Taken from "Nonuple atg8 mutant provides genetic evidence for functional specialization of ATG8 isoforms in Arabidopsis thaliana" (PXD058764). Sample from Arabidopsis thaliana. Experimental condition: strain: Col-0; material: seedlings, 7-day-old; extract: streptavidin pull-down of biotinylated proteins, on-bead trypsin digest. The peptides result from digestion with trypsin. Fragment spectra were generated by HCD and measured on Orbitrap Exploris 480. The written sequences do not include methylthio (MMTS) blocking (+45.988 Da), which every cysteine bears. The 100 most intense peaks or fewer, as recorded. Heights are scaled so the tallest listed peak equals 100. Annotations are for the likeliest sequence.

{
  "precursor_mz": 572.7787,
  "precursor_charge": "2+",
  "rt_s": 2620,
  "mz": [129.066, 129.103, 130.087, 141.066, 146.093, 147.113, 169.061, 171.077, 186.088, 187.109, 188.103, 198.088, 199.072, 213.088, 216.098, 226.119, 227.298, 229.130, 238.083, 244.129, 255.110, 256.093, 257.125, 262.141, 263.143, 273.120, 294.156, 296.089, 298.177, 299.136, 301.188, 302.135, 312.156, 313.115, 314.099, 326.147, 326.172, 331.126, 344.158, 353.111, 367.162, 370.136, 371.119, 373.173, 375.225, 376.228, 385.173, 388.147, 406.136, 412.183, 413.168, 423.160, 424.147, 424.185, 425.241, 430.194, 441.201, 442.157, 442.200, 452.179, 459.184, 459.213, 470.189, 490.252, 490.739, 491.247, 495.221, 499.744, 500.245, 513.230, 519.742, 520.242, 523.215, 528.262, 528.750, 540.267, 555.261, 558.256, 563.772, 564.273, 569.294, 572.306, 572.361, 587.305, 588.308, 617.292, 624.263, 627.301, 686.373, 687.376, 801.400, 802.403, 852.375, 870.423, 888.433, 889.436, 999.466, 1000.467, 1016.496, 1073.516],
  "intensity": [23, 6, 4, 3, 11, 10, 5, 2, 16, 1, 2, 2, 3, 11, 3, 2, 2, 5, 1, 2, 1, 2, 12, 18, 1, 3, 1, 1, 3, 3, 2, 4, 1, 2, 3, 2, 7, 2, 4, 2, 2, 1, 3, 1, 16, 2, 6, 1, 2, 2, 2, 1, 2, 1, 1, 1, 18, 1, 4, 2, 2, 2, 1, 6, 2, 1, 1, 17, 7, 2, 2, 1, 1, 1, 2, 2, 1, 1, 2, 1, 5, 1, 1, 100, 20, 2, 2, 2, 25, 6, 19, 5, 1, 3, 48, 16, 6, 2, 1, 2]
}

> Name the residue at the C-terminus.
K (lysine).

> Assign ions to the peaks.
y1 +K 147.113
y2 +D 262.141
y3 +I 375.225
y4 +D 490.252
y5 +P 587.305
y5 2+ 294.156
y6 +V 686.373
y7 +D 801.400
y8 +S 888.433
y9 +Q 1016.496
y10 +G 1073.516
b2 +AG 129.066
b3 +Q 257.125
b4 +S 344.158
b5 +D 459.184
b6 +V 558.256
y1-H2O 129.103
y1-NH3 130.087
y2-H2O 244.129
y5-H2O 569.294
y8-H2O 870.423
y9-NH3 999.466
y9-H2O 2+ 499.744
y10-NH3 2+ 528.750
b4-H2O 326.147
b5-NH3 442.157
a3 229.130
p-H2O 2+ 563.772
internal GQ 186.088
internal QS-CO 188.103
internal QS-H2O 198.088
internal PD 213.088
internal QS 216.098
internal GQS-H2O 255.110
internal GQS 273.120
internal SDV 302.135
internal DVP 312.156
internal QSD-H2O 313.115
internal PDI 326.172
internal QSD 331.126
internal GQSD 388.147
internal VPDI 425.241
internal QSDV 430.194
internal PDID 441.201
y2 iso1 263.143
y3 iso1 376.228
internal PDID iso1 442.200
y9-H2O 2+ iso1 500.245
p-H2O 2+ iso1 564.273
y5 iso1 588.308
y6 iso1 687.376
y7 iso1 802.403
y8 iso1 889.436
y9-NH3 iso1 1000.467

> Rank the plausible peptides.
AGQSDVPDIDK (confidence 0.99)

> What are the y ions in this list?
y1, y2, y3, y4, y5, y6, y7, y8, y9 and y10.

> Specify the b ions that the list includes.
b2, b3, b4, b5 and b6.

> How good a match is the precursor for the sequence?
+1.8 ppm, based on a calculated m/z of 572.7777.